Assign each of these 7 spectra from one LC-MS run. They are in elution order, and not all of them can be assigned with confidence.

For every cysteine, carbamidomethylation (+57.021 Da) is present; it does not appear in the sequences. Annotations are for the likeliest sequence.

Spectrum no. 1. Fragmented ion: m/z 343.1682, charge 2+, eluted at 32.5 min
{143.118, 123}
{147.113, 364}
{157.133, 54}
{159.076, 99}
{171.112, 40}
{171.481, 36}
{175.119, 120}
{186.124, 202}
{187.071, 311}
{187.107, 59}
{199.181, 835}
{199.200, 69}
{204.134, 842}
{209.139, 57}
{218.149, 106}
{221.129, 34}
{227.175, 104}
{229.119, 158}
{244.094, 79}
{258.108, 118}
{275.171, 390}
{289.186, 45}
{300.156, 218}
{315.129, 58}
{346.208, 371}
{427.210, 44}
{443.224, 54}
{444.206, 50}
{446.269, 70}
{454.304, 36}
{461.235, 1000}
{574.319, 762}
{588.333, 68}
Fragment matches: none
Candidate peptides: no reliable match

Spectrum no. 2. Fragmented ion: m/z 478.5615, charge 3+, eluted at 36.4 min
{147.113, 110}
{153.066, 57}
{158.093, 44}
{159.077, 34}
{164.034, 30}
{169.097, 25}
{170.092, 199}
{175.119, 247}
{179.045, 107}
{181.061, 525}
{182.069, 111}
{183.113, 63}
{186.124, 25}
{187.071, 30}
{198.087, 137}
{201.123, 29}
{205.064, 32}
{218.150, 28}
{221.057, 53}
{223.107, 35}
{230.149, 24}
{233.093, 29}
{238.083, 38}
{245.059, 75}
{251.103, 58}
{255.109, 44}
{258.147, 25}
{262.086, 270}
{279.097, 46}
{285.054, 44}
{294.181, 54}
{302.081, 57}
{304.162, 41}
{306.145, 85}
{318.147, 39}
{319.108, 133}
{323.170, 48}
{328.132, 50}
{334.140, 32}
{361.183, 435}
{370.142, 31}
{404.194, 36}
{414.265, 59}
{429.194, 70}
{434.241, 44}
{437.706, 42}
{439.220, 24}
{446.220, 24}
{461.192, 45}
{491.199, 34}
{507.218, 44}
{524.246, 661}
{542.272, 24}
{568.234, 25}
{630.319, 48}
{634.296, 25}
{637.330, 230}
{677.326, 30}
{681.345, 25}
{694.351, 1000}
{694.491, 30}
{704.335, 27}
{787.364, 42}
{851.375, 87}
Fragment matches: none
Candidate peptides: unassigned
Part of the spectrum fits: NM[+15.9949]GLYGER, 2+, precursor 478.22. Ions: y1 175.119, b2 262.086, y2 304.162, b3 319.108, y3 361.183, y4 524.246, y5 637.330, y6 694.351

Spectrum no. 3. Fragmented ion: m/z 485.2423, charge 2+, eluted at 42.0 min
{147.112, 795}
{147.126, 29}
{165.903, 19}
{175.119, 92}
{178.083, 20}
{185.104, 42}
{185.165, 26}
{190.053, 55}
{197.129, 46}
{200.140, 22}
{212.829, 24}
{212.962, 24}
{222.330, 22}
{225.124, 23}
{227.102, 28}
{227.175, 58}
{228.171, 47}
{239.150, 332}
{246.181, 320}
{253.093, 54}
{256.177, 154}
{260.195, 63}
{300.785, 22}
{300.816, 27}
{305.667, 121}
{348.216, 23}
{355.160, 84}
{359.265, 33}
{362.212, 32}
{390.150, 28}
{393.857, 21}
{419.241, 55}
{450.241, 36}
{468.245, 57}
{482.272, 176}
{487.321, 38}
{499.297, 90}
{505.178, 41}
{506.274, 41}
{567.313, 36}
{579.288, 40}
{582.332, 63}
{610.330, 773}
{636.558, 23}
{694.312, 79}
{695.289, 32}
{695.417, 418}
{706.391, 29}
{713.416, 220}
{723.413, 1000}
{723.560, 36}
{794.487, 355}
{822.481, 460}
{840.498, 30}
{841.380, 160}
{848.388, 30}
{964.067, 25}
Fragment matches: none
Candidate peptides: no confident match

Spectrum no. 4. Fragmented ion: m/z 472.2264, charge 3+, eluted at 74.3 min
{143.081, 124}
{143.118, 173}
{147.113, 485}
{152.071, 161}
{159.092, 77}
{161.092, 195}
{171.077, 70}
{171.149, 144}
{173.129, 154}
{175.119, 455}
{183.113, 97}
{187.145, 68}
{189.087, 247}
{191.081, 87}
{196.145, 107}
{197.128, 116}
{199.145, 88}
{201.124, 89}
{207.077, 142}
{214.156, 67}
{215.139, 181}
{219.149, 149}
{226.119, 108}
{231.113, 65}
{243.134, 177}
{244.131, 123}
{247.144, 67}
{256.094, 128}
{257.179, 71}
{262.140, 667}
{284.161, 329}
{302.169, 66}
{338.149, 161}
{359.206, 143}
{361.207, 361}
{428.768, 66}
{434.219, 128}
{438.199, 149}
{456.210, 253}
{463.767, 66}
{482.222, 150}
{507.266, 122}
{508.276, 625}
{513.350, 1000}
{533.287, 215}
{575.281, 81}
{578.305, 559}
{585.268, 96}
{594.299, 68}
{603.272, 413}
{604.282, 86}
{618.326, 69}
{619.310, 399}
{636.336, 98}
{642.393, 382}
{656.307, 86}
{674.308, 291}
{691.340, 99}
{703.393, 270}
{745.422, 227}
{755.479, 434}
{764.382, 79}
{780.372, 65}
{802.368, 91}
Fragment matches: none
Candidate peptides: no confident match

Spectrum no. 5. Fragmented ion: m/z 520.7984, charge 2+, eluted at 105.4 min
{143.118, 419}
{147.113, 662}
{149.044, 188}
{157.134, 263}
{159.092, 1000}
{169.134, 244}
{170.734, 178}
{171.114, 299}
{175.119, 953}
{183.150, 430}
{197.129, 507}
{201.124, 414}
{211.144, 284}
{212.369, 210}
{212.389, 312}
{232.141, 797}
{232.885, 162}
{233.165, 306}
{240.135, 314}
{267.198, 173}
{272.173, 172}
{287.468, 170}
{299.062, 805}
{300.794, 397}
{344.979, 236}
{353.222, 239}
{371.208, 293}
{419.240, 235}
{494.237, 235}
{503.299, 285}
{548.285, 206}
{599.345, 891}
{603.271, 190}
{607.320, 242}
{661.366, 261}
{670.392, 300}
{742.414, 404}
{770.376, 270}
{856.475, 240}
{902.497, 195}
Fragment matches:
  175.119 y1 +R
  599.345 y5
  670.392 y6 +A
  856.475 y7 +W
  371.208 b3 +LAW
  157.134 a2
  159.092 imm(W)
Candidate peptides:
- LAWAPLVDR	70%

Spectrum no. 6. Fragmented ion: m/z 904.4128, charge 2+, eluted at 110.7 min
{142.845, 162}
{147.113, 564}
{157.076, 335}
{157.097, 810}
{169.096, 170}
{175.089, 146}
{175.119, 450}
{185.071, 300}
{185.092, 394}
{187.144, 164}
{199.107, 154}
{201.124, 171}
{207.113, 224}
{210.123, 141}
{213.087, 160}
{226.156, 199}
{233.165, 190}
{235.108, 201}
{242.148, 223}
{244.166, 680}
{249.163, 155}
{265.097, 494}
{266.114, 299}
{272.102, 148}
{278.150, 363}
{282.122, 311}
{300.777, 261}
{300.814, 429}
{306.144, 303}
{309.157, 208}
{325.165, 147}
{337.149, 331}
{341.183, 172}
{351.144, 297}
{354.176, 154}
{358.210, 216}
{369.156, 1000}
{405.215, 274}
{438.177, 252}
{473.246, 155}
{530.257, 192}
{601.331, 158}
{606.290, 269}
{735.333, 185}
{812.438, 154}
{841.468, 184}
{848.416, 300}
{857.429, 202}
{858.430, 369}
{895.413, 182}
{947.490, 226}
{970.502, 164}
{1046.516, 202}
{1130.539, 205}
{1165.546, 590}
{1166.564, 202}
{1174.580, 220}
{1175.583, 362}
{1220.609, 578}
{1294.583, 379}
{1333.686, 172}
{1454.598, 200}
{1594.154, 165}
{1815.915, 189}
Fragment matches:
  147.113 y1 +K
  606.290 y6
  735.333 y7 +E
  848.416 y8 +L
  947.490 y9 +V
  1165.546 y11 +SM
  1294.583 y12 +E
  354.176 b4
  201.124 y2-NH3
  266.114 b3-NH3
  337.149 b4-NH3
Candidate peptides:
- QGPACESMVLEAMEGAK	85%
Formula: C73H122N20O27S3
Matched intensity: 19%
Protein: Complement C8 alpha chain (C8a, D3ZWD6)
Taxon: Rattus norvegicus
Residues whose order the peaks leave open: Q1-A4, S7-M8, A12-A16

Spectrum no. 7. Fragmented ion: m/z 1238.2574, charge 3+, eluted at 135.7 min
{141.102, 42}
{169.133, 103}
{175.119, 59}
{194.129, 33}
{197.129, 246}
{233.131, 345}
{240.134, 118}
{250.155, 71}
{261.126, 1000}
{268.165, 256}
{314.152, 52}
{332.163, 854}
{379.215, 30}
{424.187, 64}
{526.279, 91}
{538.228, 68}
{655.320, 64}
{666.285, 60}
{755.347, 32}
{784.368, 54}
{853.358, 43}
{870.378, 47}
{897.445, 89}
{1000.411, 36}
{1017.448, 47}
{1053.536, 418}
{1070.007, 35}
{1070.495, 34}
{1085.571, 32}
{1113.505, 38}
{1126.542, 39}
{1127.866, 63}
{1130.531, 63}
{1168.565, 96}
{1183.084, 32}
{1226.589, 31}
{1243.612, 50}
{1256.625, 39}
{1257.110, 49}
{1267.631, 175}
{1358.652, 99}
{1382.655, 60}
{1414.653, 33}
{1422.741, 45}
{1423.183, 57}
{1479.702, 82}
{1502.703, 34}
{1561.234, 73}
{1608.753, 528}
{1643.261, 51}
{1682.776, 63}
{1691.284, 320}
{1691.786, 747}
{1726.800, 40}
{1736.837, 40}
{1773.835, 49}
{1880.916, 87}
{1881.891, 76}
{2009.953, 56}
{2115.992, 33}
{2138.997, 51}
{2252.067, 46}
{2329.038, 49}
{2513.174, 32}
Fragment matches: none
Candidate peptides: no confident match

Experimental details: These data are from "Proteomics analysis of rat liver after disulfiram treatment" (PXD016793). The sample material stems from Rattus norvegicus. Sample details: strain: Sprague-Dawley; material: liver; treatment: disulfiram; dose: 100 mg/kg body weight; medium: standard diet; time: 12 weeks. The digest was prepared with trypsin. Spectra were recorded on Q Exactive using HCD fragmentation.